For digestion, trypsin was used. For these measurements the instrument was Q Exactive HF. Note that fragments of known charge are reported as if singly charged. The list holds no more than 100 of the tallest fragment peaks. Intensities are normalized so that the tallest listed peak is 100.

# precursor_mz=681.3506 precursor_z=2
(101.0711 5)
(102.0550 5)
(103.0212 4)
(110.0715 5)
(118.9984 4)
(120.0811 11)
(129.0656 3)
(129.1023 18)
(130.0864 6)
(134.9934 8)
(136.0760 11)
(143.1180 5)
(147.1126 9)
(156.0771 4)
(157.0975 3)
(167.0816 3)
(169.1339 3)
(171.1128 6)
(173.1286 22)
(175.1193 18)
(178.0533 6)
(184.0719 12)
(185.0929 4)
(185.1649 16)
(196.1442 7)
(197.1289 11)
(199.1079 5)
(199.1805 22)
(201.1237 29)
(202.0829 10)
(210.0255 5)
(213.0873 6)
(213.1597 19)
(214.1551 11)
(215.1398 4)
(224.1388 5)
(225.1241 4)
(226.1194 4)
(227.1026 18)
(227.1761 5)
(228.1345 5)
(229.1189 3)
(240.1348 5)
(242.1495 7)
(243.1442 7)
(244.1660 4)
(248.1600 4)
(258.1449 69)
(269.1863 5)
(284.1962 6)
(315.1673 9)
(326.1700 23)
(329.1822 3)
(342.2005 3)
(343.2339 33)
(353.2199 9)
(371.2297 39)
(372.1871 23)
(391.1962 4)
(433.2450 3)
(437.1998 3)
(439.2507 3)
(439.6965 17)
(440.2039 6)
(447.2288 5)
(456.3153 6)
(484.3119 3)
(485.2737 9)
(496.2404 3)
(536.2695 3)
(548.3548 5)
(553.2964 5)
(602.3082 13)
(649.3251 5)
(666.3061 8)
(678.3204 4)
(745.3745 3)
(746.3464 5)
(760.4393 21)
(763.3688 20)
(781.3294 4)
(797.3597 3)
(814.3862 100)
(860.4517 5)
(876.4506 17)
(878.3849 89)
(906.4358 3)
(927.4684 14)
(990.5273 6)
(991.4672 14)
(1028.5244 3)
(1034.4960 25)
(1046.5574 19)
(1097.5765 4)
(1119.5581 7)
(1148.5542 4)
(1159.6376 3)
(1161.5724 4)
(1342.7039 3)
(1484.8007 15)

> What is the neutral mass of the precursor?
1360.687 Da, i.e. (m/z − 1.00728) × 2.

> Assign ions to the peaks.
173.13 a2, 175.12 y1, 201.12 b2, 240.13 b3-H2O, 258.14 b3, 284.20 int LGL, 326.17 int IPD, 343.23 a4, 353.22 b4-H2O, 371.23 b4, 439.70 y7 2+, 456.32 a5, 484.31 b5, 496.24 y8 2+, 602.31 y5-CH4SO, 666.31 y5, 781.33 y6, 814.39 y7-CH4SO, 878.38 y7, 927.47 y8-CH4SO, 991.47 y8, 1097.58 y10-CH4SO, 1161.57 y10

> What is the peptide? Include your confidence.
SLGLIPDM[+15.9949]IAC[+57.0215]R, 0.99

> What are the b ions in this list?
b2, b3, b4 and b5.